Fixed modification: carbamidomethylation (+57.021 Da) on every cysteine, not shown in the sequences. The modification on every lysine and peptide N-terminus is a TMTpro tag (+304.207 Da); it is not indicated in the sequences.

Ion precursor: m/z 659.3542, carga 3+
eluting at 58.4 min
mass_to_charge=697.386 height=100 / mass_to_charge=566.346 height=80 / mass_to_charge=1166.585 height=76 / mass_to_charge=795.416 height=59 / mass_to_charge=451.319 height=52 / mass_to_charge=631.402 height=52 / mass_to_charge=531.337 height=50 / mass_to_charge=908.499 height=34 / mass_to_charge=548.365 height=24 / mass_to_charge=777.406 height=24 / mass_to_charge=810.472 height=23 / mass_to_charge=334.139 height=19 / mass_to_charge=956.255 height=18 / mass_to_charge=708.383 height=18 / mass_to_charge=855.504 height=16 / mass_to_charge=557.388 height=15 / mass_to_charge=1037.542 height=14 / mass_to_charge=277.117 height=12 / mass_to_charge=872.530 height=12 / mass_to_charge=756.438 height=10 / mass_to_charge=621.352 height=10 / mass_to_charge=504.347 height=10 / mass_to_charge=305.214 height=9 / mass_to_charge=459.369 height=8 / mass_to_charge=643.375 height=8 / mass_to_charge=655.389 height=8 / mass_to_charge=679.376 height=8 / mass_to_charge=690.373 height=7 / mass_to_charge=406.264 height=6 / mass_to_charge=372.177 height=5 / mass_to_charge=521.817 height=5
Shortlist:
1. TTNSSLEEIMDK (near certain)
PTMs: only the fixed ones | Molecular formula: C71[13C]14H144N16[15N]4O30S | Monoisotopic mass: 1975.0429 Da | Precursor mass error: -1.1 ppm | Intensity explained: 66% | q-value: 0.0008 | Protein match: Intermembrane lipid transfer protein VPS13C (VPS13C, Q709C8) | Taxon: Homo sapiens | Measured neutral mass: 1975.041 Da | Order taken from the database: T2-N3
Peak assignments:
m/z 305.214: cleaved tag
m/z 372.177: int. LEE
m/z 406.264: b1
m/z 451.319: y1
m/z 566.346: y2
m/z 621.352: b3
m/z 679.376: y3-H2O
m/z 690.373: b4-H2O
m/z 697.386: y3
m/z 708.383: b4
m/z 777.406: b5-H2O
m/z 795.416: b5
m/z 810.472: y4
m/z 908.499: b6
m/z 1037.542: b7
m/z 1166.585: b8

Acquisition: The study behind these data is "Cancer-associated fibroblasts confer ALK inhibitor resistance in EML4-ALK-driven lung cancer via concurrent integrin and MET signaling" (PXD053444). Sample species: Homo sapiens. Experimental condition: run type: fraction series; extract: whole proteome (no phospho-enrichment); tmt channels: vehicle (DMSO) or ALK inhibitor (AL1), monoculture or coculture with fibroblasts, 4 replicates each; fraction: 11. The enzyme used for digestion was trypsin. Acquired on Q Exactive.